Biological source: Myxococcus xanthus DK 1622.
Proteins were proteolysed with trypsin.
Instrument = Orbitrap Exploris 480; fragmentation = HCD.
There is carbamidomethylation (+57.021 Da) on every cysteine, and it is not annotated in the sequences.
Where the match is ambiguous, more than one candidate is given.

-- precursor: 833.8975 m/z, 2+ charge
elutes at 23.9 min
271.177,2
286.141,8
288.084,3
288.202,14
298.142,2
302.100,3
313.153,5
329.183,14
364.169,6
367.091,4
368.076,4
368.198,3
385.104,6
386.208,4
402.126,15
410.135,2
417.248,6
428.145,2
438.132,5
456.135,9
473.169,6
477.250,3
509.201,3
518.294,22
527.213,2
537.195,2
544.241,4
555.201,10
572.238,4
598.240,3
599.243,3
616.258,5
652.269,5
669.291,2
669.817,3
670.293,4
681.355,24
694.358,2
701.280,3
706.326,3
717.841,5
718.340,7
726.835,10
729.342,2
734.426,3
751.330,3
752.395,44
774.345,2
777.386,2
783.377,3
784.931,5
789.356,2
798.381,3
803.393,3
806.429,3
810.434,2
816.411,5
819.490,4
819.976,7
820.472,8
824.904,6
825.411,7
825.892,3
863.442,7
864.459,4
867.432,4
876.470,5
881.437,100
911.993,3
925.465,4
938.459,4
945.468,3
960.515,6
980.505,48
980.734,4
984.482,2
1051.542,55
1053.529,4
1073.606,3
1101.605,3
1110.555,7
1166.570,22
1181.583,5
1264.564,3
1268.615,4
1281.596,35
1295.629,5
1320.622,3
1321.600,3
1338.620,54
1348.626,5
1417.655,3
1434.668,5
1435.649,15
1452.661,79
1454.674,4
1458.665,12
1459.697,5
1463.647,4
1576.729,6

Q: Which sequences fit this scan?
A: {"TINGN(+0.98)DAVEAYTELR": "99%"}

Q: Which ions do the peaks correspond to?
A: 288.20 is y2; 417.25 is y3; 518.29 is y4; 681.36 is y5; 752.40 is y6; 881.44 is y7; 980.51 is y8; 1051.54 is y9; 1166.57 is y10; 1281.60 is y11; 1338.62 is y12; 669.82 is y12++; 1452.66 is y13; 726.84 is y13++; 783.38 is y14++; 329.18 is b3; 386.21 is b4; 616.26 is b6; 271.18 is y2-NH3; 1264.56 is y11-NH3; 1321.60 is y12-NH3; 368.20 is b4-H2O; 669.29 is b7-H2O; 286.14 is internal-DAV; 288.08 is internal-GN(+0.98)D; 302.10 is internal-N(+0.98)DA; 402.13 is internal-NGN(+0.98)D

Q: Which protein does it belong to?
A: 2-oxoisovalerate dehydrogenase subunit alpha (MXAN_4564, Q1D3P1), residues 225 to 239.

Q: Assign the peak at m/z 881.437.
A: m/z 881.437, ion y7, the last 7 residues (EAYTELR), charge 1+.

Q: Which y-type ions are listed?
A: y2, y3, y4, y5, y6, y7, y8, y9, y10, y11, y12, y13 and y14.

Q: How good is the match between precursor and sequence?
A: Calculation gives m/z 833.8996, hence an error of -2.5 ppm.